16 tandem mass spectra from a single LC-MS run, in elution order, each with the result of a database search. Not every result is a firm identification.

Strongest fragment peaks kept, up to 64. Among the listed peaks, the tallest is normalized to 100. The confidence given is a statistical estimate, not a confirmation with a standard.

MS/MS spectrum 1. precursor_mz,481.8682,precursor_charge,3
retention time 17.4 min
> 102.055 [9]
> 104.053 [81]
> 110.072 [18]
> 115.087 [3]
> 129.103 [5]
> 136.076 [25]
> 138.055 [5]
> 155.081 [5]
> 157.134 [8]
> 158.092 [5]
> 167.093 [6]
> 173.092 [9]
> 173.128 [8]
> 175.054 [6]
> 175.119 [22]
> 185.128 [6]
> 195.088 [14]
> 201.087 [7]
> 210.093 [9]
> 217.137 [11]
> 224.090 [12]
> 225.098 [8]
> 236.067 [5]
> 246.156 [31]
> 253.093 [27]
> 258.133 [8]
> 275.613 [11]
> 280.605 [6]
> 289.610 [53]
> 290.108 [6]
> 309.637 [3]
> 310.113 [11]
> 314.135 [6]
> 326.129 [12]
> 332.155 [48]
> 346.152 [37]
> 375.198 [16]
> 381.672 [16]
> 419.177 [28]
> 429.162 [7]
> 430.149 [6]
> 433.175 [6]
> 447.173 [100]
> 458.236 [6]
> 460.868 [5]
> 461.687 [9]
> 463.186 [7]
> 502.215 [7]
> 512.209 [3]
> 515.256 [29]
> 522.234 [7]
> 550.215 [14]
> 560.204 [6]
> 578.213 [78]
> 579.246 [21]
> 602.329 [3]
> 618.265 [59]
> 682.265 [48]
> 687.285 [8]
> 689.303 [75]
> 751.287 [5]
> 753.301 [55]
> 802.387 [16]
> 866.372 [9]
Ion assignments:
ion	m/z
E immonium	102.055
M immonium	104.053
H immonium	110.072
internal LA-CO	157.134
y1-NH3	158.092
internal HG-CO	167.093
internal EA-CO	173.092
internal AC	175.054
y1	175.119
internal LA	185.128
internal HG	195.088
internal EA	201.087
b4^2	224.090
a2	225.098
y2	246.156
b2	253.093
b5-H2O^2	280.605
b5^2	289.610
b3	310.113
internal GHM	326.129
b6^2	346.152
y3	375.198
b7^2	381.672
a4	419.177
b4-H2O	429.162
b8^2	433.175
b4	447.173
y4-CH4SO	458.236
b9^2	461.687
internal HGHM	463.186
y5-CH4SO	515.256
y4	522.234
a5	550.215
b5-H2O	560.204
b5	578.213
y6-CH4SO	618.265
y6	682.265
y7-CH4SO	689.303
y7	753.301
y8-CH4SO	802.387
Potential peptides:
- DHGHMLACGM[+15.9949]EAR 90%

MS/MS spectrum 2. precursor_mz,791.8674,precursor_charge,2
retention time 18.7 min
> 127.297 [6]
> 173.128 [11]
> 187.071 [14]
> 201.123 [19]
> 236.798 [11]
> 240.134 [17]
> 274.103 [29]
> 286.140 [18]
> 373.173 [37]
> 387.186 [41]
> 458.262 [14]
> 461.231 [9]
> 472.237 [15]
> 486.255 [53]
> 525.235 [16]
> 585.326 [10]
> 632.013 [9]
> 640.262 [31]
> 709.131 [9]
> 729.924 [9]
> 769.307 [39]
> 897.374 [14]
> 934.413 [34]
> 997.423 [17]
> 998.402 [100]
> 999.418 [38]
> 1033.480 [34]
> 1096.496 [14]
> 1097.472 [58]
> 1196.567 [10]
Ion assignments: -
Potential peptides: unassigned
Several fragments fit a peptide of similar m/z: LSGEVVTQENSGM[Oxidation]SK/2 at m/z 791.37, with b2 201.123, b4 387.186, b5 486.255, y5 525.235, b6 585.326, y9 997.423, y10 1096.496

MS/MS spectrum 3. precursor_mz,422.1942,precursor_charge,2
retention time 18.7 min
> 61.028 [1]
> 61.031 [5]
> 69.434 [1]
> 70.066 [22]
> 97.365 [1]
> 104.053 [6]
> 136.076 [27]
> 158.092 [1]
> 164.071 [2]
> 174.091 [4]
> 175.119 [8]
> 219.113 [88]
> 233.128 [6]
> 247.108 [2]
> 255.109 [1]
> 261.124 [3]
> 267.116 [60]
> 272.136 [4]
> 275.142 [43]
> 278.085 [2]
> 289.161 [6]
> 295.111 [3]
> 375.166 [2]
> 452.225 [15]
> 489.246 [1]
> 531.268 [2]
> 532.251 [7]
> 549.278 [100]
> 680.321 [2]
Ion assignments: -
Potential peptides: unidentified

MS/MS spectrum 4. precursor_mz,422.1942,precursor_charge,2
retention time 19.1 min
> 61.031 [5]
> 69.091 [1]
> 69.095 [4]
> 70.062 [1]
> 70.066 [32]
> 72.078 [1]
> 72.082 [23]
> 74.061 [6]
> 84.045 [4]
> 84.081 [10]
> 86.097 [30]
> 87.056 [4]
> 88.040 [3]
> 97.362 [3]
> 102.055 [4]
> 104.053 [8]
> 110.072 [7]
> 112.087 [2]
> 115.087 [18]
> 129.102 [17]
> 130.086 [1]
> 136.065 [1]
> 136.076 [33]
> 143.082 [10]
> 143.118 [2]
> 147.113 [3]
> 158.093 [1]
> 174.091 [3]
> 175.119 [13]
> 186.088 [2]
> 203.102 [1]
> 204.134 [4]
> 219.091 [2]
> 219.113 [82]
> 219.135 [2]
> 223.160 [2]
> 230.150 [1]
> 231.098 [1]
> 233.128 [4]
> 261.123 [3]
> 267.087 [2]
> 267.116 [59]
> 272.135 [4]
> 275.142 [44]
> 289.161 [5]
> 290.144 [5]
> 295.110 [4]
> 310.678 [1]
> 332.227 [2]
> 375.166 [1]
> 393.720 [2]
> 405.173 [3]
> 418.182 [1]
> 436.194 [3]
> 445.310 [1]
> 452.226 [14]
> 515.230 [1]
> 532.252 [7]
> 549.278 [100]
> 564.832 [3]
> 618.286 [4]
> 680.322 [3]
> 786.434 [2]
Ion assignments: -
Potential peptides: unassigned

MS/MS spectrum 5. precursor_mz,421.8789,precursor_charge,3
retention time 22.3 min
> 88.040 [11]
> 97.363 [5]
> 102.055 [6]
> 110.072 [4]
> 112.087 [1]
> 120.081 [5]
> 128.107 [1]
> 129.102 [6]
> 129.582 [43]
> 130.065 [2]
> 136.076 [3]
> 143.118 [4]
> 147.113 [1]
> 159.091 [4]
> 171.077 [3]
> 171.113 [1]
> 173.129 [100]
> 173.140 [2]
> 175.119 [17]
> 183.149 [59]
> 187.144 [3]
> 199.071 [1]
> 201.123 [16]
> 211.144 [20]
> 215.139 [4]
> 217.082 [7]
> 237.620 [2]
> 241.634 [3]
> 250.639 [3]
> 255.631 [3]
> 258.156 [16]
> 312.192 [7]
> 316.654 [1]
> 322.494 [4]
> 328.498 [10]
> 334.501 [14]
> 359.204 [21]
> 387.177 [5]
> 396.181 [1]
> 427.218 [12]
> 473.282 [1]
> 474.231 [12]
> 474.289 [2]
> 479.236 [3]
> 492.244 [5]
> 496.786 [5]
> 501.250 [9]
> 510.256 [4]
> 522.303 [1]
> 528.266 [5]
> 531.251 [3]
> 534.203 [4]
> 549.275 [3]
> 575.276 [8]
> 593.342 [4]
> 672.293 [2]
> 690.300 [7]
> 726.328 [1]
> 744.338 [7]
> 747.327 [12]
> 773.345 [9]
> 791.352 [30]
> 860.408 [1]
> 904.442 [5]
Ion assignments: -
Potential peptides: not identified

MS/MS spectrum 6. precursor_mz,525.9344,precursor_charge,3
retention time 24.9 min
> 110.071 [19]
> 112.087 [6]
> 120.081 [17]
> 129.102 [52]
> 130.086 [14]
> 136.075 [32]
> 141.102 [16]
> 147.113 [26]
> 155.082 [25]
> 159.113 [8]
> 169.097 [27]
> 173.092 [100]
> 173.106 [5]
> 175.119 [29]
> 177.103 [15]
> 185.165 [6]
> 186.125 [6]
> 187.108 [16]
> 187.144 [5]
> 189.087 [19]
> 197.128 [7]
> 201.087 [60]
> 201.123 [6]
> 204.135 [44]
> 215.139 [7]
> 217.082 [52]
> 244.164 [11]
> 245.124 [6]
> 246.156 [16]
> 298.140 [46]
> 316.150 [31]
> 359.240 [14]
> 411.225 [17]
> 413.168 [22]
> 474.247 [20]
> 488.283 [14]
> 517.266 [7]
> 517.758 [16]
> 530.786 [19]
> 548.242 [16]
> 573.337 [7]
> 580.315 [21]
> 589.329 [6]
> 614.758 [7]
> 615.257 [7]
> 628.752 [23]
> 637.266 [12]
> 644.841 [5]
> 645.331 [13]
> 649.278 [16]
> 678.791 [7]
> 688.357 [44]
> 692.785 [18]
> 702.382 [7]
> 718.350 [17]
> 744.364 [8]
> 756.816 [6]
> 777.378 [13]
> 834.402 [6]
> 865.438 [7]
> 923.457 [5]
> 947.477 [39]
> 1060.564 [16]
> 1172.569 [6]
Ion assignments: -
Potential peptides: no reliable match

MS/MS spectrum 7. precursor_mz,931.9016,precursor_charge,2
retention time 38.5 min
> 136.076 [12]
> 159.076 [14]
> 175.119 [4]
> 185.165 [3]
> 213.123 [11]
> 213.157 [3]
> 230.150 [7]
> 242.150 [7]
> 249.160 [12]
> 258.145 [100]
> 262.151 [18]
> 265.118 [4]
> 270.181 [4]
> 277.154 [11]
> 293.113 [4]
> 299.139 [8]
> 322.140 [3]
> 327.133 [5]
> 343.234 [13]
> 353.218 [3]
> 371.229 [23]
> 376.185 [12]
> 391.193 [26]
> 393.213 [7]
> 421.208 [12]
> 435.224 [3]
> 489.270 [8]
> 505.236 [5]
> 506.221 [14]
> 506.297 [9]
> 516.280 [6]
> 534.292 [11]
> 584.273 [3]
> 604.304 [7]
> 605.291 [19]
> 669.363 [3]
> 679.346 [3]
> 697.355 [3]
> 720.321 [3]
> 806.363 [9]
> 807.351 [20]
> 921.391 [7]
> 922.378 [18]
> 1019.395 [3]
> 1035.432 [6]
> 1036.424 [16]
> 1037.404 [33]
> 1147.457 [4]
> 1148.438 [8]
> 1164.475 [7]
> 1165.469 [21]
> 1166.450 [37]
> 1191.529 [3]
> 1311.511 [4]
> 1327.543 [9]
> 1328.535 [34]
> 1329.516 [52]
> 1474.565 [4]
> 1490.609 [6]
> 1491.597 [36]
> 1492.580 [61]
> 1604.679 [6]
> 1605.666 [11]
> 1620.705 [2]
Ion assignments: -
Potential peptides: unassigned

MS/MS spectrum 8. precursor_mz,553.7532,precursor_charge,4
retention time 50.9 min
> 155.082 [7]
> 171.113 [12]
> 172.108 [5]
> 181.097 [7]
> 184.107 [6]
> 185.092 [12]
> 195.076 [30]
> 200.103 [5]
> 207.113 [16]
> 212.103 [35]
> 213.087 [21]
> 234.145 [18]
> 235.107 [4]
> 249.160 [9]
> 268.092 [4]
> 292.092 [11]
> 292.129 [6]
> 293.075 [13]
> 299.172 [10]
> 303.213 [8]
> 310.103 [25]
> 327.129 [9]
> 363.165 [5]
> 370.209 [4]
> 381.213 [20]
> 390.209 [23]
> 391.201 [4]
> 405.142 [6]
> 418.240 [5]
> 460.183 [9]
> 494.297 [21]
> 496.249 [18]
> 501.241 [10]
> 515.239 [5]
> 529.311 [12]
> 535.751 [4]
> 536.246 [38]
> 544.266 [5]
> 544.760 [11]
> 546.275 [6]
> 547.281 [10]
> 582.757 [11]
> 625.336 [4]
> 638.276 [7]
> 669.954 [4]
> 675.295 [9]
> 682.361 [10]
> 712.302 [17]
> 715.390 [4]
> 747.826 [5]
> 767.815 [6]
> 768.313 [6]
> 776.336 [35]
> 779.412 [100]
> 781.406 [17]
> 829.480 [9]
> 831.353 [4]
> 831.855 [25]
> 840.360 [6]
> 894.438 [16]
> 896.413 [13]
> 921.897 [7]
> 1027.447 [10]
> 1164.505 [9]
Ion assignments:
ion	m/z
b2	171.113
b3	299.172
y2	303.213
internal QAY	363.165
b4	370.209
y6^2	391.201
y3	418.240
y4	547.281
y9^2	582.757
y10-NH3^2	638.276
y11^2	712.302
y12^2	747.826
y13-NH3^2	767.815
y13-NH3^2 M+1	768.313
y13^2	776.336
y14-H2O^2	831.353
y14-NH3^2	831.855
y14^2	840.360
y7	896.413
y15^2	921.897
y8	1027.447
y9	1164.505
Potential peptides:
- GIQAYQGAMQHMDSFEDRK 99%

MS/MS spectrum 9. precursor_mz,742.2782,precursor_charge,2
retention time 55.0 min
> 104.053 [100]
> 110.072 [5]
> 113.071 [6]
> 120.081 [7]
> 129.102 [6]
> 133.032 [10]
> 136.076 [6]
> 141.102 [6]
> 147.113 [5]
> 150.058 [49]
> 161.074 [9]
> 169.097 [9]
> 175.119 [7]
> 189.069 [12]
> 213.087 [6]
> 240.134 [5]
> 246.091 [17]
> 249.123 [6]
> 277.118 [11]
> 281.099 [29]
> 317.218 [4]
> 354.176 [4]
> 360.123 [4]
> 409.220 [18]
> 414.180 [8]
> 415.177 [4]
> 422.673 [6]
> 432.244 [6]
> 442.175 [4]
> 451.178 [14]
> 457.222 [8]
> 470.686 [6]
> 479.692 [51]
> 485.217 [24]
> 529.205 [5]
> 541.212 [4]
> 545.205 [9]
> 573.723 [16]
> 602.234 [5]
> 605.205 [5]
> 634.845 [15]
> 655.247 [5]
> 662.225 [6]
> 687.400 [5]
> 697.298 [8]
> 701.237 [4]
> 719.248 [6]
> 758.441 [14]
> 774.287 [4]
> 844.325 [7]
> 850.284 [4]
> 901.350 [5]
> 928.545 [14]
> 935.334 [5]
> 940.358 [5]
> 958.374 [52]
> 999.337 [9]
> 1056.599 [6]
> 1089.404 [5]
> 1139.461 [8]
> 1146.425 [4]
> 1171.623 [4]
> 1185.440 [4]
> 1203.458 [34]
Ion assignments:
ion	m/z
M immonium	104.053
a2	141.102
y1	150.058
internal GM-CO	161.074
b2	169.097
internal GM	189.069
internal PD	213.087
b3	240.134
internal GGM	246.091
y2	281.099
b5	354.176
internal PDM[Oxidation]	360.123
internal PAGGM	414.180
a6	457.222
b6	485.217
internal PDM[Oxidation]GGM	605.205
b8	697.298
b9	844.325
b10	901.350
y10-CH4SO	935.334
b11-H2O	940.358
b11	958.374
y10	999.337
b12	1089.404
b14-CH4SO	1139.461
b13	1146.425
b14-H2O	1185.440
b14	1203.458
Potential peptides:
- APAGGMPDM[Oxidation]GGMGGMM 95%

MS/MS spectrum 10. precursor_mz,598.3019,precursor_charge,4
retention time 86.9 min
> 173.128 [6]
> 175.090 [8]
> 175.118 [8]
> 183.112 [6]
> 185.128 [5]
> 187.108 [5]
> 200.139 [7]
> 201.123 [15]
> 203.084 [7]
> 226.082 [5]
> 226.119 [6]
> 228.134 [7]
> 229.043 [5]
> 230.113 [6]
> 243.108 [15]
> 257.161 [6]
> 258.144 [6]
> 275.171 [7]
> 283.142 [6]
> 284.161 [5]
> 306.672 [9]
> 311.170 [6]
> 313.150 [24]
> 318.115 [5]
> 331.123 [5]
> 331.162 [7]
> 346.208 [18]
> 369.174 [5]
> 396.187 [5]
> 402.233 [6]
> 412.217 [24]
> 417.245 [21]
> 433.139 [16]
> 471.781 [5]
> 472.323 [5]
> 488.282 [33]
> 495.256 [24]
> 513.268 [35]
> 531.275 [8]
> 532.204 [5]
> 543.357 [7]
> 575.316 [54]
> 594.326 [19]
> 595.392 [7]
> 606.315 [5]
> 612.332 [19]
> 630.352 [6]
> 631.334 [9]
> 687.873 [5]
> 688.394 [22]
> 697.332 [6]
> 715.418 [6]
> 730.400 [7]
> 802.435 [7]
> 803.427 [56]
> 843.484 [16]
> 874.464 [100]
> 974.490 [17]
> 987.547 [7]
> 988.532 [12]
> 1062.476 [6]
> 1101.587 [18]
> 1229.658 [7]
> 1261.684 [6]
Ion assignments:
ion	m/z
internal TV-CO	173.128
internal VC-CO	175.090
internal TV-H2O	183.112
internal IA	185.128
internal VQ-CO	200.139
internal TV	201.123
internal VC	203.084
internal VQ	228.134
b3	230.113
internal QN	243.108
y2-H2O	257.161
y2-NH3	258.144
y2	275.171
b4-H2O	313.150
b4	331.162
y3	346.208
b5-H2O	412.217
y4	417.245
internal CVDD	433.139
y5	488.282
b6-H2O	513.268
b6	531.275
y6	575.316
y12-H2O^2	606.315
b7-H2O	612.332
b7	630.352
y7	688.394
y8	803.427
y9	874.464
y10	987.547
b11	1062.476
y11	1101.587
y12	1229.658
Potential peptides:
- TGATVTVCVDDVQNIADLSAAAQK 90%

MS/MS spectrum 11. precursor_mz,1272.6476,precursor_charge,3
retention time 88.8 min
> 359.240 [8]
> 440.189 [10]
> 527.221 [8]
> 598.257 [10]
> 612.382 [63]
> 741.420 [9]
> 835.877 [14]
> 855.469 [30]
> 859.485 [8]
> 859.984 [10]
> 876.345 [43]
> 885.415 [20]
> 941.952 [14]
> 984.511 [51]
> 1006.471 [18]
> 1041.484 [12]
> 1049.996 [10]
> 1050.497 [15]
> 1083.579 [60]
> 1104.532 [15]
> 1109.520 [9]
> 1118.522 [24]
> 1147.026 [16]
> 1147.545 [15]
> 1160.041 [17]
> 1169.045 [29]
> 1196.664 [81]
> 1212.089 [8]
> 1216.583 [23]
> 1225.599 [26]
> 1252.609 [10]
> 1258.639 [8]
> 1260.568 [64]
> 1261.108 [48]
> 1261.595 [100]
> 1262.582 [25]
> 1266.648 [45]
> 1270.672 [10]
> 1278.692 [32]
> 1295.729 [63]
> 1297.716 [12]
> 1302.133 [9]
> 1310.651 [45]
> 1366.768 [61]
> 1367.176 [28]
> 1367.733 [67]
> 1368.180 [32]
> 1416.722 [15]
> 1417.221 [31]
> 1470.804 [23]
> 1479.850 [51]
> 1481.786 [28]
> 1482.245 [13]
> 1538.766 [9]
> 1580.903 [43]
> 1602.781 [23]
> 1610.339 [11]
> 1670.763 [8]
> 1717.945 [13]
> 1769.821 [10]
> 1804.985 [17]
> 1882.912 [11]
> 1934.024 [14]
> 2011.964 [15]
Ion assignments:
ion	m/z
y3	359.240
b5	440.189
b6	527.221
b7	598.257
y6	612.382
y7	741.420
b16^2	835.877
y8	855.469
y16^2	859.485
y16^2 M+1	859.984
b9	876.345
b17^2	885.415
b18^2	941.952
y9	984.511
b19^2	1006.471
b20-NH3^2	1041.484
b20^2	1049.996
b20^2 M+1	1050.497
y10	1083.579
b21-H2O^2	1109.520
b21^2	1118.522
b22-H2O^2	1160.041
b22^2	1169.045
y11	1196.664
b23-H2O^2	1216.583
b23^2	1225.599
b24-NH3^2	1252.609
b12	1260.568
b24^2	1261.108
prec-H2O^3	1266.648
y24^2	1278.692
y12	1295.729
b25-NH3^2	1302.133
b25^2	1310.651
y13	1366.768
b26^2	1367.176
b27^2	1416.722
b27^2 M+1	1417.221
y27^2	1470.804
y14	1479.850
y15	1580.903
b30^2	1602.781
b16	1670.763
y16	1717.945
b17	1769.821
y17	1804.985
b18	1882.912
y18	1934.024
b19	2011.964
Potential peptides:
- GASSHSAYDLRDPNAQVIESHTLAVLVENEPGVLAR 99%

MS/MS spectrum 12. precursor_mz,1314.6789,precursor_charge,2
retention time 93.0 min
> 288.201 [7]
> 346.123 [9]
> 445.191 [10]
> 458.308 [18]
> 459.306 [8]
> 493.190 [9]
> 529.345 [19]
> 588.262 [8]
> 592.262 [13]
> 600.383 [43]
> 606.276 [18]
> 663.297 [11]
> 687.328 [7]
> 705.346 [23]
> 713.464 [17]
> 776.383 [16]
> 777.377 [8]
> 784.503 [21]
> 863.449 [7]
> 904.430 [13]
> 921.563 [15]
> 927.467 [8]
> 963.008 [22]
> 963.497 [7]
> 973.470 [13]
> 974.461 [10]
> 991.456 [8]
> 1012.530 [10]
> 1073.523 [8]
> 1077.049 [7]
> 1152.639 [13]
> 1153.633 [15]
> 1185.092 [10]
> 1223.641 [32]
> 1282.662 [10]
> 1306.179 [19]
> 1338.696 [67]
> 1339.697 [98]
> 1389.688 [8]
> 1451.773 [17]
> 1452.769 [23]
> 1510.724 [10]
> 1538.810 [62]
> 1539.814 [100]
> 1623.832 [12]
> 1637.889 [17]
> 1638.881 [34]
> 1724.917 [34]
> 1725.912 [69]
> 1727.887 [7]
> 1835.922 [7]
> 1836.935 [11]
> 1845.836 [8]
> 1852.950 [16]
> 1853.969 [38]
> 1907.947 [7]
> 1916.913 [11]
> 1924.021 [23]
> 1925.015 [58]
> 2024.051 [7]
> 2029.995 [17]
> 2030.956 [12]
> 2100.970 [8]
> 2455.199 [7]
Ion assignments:
ion	m/z
y2	288.201
internal TDE	346.123
internal TDEV	445.191
y4	458.308
internal FTDE	493.190
y5	529.345
b5-H2O	588.262
y6	600.383
b5	606.276
b6-H2O	687.328
b6	705.346
y7	713.464
b7	776.383
y8	784.503
b8	904.430
y9	921.563
b9-H2O	973.470
b10-NH3	1073.523
y11	1152.639
y11 M+1	1153.633
prec-NH3^2	1306.179
y13	1338.696
y13 M+1	1339.697
y14	1451.773
y14 M+1	1452.769
y15	1538.810
y15 M+1	1539.814
y16	1637.889
y16 M+1	1638.881
y17	1724.917
y17 M+1	1725.912
y18-NH3	1835.922
y18-NH3 M+1	1836.935
y18	1852.950
y19	1924.021
Potential peptides:
- IFTDEVAQSVSIGECQHAIAAGLIR 90%

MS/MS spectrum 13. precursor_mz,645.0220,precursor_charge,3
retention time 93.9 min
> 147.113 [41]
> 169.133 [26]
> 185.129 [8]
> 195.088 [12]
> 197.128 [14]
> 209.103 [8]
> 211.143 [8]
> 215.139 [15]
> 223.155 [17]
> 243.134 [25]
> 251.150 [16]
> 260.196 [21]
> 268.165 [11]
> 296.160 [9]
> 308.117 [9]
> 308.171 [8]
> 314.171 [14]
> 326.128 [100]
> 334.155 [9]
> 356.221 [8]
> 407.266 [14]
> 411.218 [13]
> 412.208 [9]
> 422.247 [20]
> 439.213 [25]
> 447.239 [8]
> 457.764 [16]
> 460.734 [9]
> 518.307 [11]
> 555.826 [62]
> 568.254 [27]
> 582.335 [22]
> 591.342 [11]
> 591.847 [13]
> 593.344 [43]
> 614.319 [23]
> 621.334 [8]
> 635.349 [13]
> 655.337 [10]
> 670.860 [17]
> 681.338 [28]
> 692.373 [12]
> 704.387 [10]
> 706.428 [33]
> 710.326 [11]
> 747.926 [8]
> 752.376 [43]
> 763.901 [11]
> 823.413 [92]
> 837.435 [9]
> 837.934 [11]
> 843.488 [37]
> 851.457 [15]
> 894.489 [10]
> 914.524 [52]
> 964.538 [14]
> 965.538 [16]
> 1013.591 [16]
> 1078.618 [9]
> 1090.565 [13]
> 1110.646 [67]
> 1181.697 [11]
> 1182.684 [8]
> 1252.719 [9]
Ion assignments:
ion	m/z
y1	147.113
internal PV-CO	169.133
internal LA	185.129
internal GH	195.088
internal PV	197.128
internal AH	209.103
internal IE-CO	215.139
internal HI-CO	223.155
internal IE	243.134
internal HI	251.150
y2	260.196
internal APV	268.165
internal ELA-H2O	296.160
b3-H2O	308.117
internal GHI	308.171
internal ELA	314.171
b3	326.128
internal WF	334.155
y3	407.266
a4	411.218
b8^2	412.208
y6^2	422.247
b4	439.213
internal IWF	447.239
y7^2	457.764
b9^2	460.734
internal PVAHI	518.307
y9^2	555.826
b5	568.254
y15^3	582.335
y10^2	591.342
y10^2 M+1	591.847
y4	593.344
b12^2	614.319
b13^2	670.860
b6	681.338
internal PVAHIW	704.387
y5	706.428
y13^2	747.926
b7	752.376
b14^2	763.901
b8	823.413
b15^2	837.435
b15^2 M+1	837.934
y6	843.488
y7	914.524
y8	1013.591
b11	1090.565
y9	1110.646
y11	1252.719
Potential peptides:
- MGHIELAAPVAHIWFLK 99%

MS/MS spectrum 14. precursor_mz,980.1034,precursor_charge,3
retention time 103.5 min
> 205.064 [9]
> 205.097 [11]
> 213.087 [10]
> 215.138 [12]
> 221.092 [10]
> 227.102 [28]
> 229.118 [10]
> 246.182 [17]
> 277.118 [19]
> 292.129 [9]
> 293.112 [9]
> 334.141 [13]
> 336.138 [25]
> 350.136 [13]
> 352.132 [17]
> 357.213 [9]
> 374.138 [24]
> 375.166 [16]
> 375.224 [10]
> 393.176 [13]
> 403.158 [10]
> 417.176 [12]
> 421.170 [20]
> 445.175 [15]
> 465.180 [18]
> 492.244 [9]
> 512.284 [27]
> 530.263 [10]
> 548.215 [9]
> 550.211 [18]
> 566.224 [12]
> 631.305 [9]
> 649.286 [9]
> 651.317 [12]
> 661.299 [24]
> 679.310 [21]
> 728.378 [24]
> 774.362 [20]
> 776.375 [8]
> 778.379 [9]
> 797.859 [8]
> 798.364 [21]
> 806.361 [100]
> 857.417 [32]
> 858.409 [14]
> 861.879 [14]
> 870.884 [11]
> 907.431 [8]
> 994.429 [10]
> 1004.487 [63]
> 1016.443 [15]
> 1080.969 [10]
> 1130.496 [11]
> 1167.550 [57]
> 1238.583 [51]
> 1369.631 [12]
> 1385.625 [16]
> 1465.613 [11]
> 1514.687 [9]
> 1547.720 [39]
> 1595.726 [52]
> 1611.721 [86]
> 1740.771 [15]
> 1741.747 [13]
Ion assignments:
ion	m/z
internal GF	205.097
internal TL	215.138
internal GY	221.092
internal EP	227.102
internal VE	229.118
y2	246.182
internal FE	277.118
internal AGY	292.129
internal YE	293.112
internal GFE	334.141
b3	336.138
internal GYE	350.136
y3-H2O	357.213
internal PEM[+15.9949]	374.138
y3	375.224
internal EAGY	421.170
internal PEM[+15.9949]A	445.175
b4	465.180
y4	512.284
b5-H2O	548.215
b5	566.224
a6	651.317
b6-H2O	661.299
b6	679.310
y6	728.378
y13-CH4SO^2	774.362
b7	778.379
y13-NH3^2	797.859
y13^2	806.361
y7	857.417
y14-H2O^2	861.879
y14^2	870.884
b8	907.431
y8	1004.487
y17^2	1016.443
y18^2	1080.969
y19^2	1130.496
y9	1167.550
y10	1238.583
y11	1385.625
y13-CH4SO	1547.720
y13	1611.721
y14	1740.771
Potential peptides:
- MGFETLVEAGYEPEM[+15.9949]AYFECLHEVK 90%

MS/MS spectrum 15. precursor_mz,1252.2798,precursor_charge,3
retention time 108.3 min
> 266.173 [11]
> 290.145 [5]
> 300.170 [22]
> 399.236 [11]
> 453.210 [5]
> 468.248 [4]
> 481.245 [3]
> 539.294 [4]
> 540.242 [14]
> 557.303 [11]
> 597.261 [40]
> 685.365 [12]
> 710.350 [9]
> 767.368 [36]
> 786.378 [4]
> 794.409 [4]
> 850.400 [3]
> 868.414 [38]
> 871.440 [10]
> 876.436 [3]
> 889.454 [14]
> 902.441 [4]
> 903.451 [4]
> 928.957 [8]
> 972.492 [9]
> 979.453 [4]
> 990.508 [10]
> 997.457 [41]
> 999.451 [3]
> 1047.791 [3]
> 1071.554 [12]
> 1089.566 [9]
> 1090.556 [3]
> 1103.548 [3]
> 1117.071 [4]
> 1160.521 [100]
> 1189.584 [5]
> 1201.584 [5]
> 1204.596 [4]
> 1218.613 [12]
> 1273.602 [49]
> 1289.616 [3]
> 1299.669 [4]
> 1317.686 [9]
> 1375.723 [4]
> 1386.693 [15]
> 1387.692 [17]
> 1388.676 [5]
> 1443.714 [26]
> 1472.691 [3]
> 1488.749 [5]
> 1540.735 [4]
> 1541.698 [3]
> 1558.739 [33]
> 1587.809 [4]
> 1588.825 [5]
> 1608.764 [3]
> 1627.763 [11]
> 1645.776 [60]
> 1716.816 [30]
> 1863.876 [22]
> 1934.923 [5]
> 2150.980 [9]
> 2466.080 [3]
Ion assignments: -
Potential peptides: not identified

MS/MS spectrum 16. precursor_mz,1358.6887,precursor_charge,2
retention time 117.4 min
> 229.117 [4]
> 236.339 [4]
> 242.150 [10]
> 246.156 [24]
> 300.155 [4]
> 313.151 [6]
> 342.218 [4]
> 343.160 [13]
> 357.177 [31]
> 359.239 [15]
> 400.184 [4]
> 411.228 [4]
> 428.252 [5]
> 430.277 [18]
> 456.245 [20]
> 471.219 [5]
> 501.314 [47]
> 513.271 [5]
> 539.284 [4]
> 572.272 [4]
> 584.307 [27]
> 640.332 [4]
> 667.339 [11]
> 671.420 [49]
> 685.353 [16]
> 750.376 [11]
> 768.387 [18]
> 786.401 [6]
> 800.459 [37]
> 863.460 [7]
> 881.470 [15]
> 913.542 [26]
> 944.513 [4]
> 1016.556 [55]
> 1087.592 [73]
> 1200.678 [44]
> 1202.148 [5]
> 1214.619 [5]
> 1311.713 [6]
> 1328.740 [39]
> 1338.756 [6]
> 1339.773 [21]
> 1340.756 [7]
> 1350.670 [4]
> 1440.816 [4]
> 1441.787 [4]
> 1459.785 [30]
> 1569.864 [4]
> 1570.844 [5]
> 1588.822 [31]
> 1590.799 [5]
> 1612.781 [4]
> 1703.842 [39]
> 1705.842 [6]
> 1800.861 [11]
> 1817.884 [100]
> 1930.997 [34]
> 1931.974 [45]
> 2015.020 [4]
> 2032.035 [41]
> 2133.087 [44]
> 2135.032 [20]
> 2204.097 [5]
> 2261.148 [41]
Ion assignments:
ion	m/z
internal LD	229.117
b3	242.150
y2	246.156
internal ALD	300.155
y3-NH3	342.218
internal IND	343.160
b4	357.177
y3	359.239
a5	428.252
y4	430.277
b5	456.245
y5	501.314
b6	513.271
b7	584.307
b8-H2O	667.339
y7	671.420
b8	685.353
b9-H2O	768.387
b9	786.401
y8	800.459
b10-H2O	881.470
y9	913.542
y10	1016.556
y11	1087.592
y12	1200.678
y13-NH3	1311.713
y13	1328.740
y14-H2O	1441.787
y14	1459.785
y15	1588.822
y16	1703.842
y17-NH3	1800.861
y17	1817.884
y18	1930.997
y19-NH3	2015.020
y19	2032.035
y20	2133.087
y21	2204.097
y22	2261.148
Potential peptides:
- GALDVGATTINDEMQLACIEGIAALAR 90%

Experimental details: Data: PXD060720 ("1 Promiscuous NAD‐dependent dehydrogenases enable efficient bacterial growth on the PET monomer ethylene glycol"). Organism: Paracoccus denitrificans SD1. Sample conditions: material: cells. Protease used: trypsin. Acquired on Orbitrap Exploris 480 with HCD.